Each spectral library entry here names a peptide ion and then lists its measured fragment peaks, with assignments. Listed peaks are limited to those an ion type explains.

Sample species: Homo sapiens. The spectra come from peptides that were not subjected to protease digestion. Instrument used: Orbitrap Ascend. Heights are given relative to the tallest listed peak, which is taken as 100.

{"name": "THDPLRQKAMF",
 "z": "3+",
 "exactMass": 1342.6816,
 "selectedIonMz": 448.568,
 "mz": [110.0715, 120.0809, 166.0865, 239.1145, 354.1411, 524.2873, 694.4371, 990.5531, 1105.5853, 1242.6420],
 "intensity": [31.1, 54.8, 29.2, 42.9, 30.4, 15.2, 17.8, 97.2, 55.8, 100.0],
 "ann": ["imm H", "imm F", "y1+", "b2+", "b3+", "b9++", "PLRQKA internal", "y8+", "y9+", "y10+"]}
Conf.: 0.99

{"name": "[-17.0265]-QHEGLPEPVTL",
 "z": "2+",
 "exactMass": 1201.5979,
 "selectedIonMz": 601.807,
 "mz": [110.0716, 132.1021, 169.1337, 173.1287, 197.1289, 201.1237, 215.1392, 221.1038, 227.1031, 233.1498, 239.1145, 249.0981, 267.1087, 280.1658, 298.1768, 324.1560, 378.1415, 411.2590, 429.2708, 435.1628, 520.2523, 548.2467],
 "intensity": [7.2, 10.4, 29.2, 10.0, 12.5, 17.9, 12.5, 15.3, 12.2, 71.9, 11.6, 28.9, 9.0, 8.2, 15.4, 12.9, 14.9, 9.1, 14.0, 100.0, 70.1, 99.4],
 "ann": ["imm H", "y1+", "PV-CO internal", "VT-CO internal", "PV internal", "VT internal", "y2-H2O+", "a2+", "PE internal", "y2+", "HE-CO internal", "b2+", "HE internal", "PVT-H2O internal", "PVT internal", "PEP internal", "b3+", "y4-H2O+", "y4+", "b4+", "a5+", "b5+"]}
Conf.: 0.99